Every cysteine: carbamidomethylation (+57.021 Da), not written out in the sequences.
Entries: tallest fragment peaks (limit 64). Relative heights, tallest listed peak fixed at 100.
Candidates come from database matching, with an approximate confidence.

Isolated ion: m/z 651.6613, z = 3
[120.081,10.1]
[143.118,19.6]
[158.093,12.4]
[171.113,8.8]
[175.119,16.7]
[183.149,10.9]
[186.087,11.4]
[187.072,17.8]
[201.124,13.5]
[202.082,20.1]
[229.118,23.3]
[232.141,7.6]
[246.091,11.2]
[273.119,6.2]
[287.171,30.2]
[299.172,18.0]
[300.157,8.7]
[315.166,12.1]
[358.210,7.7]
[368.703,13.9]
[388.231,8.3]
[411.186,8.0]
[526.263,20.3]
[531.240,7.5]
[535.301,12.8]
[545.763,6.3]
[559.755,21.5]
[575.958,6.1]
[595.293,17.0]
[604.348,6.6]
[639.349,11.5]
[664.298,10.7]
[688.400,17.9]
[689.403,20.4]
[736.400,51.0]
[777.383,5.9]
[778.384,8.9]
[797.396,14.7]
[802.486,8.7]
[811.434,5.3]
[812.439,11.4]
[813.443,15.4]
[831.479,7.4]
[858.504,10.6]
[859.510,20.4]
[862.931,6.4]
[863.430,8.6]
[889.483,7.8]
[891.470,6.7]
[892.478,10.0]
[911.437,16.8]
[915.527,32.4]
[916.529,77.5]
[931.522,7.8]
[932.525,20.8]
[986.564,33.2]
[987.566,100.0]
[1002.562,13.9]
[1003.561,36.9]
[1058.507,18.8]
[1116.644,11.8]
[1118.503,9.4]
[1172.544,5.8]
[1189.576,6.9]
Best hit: VELINDLPEGVPISTYR with a calcium ion in place of two protons (+37.947 Da) (unlocalised)
Match confidence: toss-up
Ions assigned: [(158.093, "y1-NH3"), (175.119, "y1"), (201.124, "a2"), (229.118, "b2"), (368.703, "y6++"), (526.263, "y4"), (639.349, "y5"), (736.400, "y6"), (862.931, "y15++"), (863.430, "y15++ M+1"), (1118.503, "b10")]

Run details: Sample origin: Moorella thermoacetica ATCC 39073. Conditions of this sample: strain: ATCC 39073. Enzyme used for proteolysis: trypsin. Which instrument and fragmentation? Orbitrap Fusion Lumos and HCD.